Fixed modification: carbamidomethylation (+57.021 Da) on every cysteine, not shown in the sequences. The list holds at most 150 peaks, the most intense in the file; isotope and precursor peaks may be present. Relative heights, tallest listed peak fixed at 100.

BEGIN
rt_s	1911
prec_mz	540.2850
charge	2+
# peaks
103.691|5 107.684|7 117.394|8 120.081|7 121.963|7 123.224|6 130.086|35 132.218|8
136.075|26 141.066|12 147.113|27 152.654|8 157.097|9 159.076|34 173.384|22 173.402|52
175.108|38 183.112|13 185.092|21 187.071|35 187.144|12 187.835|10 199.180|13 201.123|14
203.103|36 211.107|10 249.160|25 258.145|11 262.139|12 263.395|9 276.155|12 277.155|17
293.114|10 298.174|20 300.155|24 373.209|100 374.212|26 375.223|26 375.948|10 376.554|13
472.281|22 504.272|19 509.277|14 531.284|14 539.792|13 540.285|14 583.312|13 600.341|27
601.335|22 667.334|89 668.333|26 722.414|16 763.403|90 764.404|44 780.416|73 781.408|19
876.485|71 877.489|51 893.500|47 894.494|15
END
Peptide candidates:
1. GELLYEIDK (near certain)
Molecular formula: C49H78N10O17 | Intensity explained: 45% | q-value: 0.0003 | Organism: Ferrimicrobium acidiphilum | Neutral mass: 1078.555 Da | Stretches of unproven order: G1-E2
Fragment matches: 130.086 (y1-NH3) | 136.075 (Y immonium) | 147.113 (y1) | 159.076 (a2) | 187.071 (b2) | 249.160 (internal-LY-CO) | 262.139 (y2) | 277.155 (internal-LY) | 293.114 (internal-YE) | 300.155 (b3) | 375.223 (y3) | 504.272 (y4) | 531.284 (precursor-H2O²⁺) | 540.285 (precursor²⁺) | 667.334 (y5) | 668.333 (y5 13C) | 780.416 (y6) | 876.485 (y7-NH3) | 877.489 (y7-NH3 13C) | 893.500 (y7)

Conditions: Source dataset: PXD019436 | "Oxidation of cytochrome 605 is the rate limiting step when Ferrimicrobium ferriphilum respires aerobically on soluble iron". Sample from Ferrimicrobium acidiphilum DSM 19497. The proteins were cleaved with trypsin. For these measurements the instrument was Orbitrap Fusion and fragmentation was done by HCD.